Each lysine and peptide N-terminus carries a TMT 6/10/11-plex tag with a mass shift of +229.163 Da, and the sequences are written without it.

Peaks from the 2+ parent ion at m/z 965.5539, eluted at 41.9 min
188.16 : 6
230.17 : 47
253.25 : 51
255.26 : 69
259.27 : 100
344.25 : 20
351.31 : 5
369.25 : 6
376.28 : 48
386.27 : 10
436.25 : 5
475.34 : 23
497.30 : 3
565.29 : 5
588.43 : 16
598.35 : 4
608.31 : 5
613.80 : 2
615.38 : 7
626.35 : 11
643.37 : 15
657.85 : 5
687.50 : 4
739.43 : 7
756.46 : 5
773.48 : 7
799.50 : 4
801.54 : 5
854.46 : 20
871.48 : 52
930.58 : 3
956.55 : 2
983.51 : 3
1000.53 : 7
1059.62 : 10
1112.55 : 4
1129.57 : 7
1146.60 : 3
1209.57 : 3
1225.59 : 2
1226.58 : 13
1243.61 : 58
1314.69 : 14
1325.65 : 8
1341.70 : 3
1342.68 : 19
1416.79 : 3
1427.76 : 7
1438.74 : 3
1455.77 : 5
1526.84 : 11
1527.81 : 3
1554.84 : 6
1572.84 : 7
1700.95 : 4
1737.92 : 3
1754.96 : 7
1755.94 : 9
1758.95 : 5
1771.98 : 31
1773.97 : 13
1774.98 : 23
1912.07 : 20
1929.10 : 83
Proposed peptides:
#1 RQEIN(+0.98)EENVIVK, 99%
Mods: deamidation on N5 | Error: -0.2 ppm | Precursor neutral mass: 1929.093 Da | Residues whose order the peaks leave open: none
Assigned peaks:
376.28  y1
475.34  y2
588.43  y3
687.50  y4
801.54  y5
930.58  y6
1059.62  y7
1416.79  y10
386.27  b1
643.37  b3
756.46  b4
871.48  b5
1000.53  b6
1129.57  b7
565.29  b7(2+)
1243.61  b8
1342.68  b9
1455.77  b10
1554.84  b11
1527.81  y11-17
497.30  b2-17
626.35  b3-17
739.43  b4-17
854.46  b5-17
1112.55  b7-17
1225.59  b8-18
1226.58  b8-17
613.80  b8-17(2+)
1325.65  b9-17
1438.74  b10-17
615.38  a3
1314.69  a9
1526.84  a11
956.55  precursor-18(2+)
230.17  cleaved tag

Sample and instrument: The sample material stems from Lathyrus oleraceus subsp. oleraceus. Digest: trypsin. Spectrometer: Q Exactive.